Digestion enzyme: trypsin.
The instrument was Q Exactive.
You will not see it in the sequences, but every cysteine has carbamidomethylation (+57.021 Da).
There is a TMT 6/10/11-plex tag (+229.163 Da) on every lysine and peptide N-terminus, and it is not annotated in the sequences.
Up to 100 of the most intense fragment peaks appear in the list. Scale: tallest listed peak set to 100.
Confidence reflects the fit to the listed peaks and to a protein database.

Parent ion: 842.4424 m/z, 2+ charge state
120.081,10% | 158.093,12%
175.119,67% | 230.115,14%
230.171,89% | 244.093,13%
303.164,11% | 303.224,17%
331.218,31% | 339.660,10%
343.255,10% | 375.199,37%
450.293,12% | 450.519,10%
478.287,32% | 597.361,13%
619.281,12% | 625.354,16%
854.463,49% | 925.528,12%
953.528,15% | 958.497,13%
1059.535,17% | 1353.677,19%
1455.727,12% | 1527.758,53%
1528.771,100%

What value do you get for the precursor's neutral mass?
(m/z − 1.00728) × 2 = 1682.870 Da.

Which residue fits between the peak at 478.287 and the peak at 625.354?
Observed difference: 147.067. Matching residue: phenylalanine (F). Residue mass: 147.068.

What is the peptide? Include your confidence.
TFFTQVLNEAER
Probability: 99%
Lower-ranked matches: -

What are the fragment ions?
{"tag ion": 230.171, "y(1)": 175.119, "b(5)": 854.463, "y(3)": 375.199, "b(2)": 478.287, "b(1)": 331.218, "y(11)": 1353.677, "a(1)": 303.224, "y(9)": 1059.535, "b(3)": 625.354, "b(6)": 953.528, "TQ internal": 230.115, "NE internal": 244.093, "a(3)": 597.361, "y(8)": 958.497, "a(2)": 450.293, "a(6)": 925.528, "y(1)-17": 158.093, "imm. F": 120.081}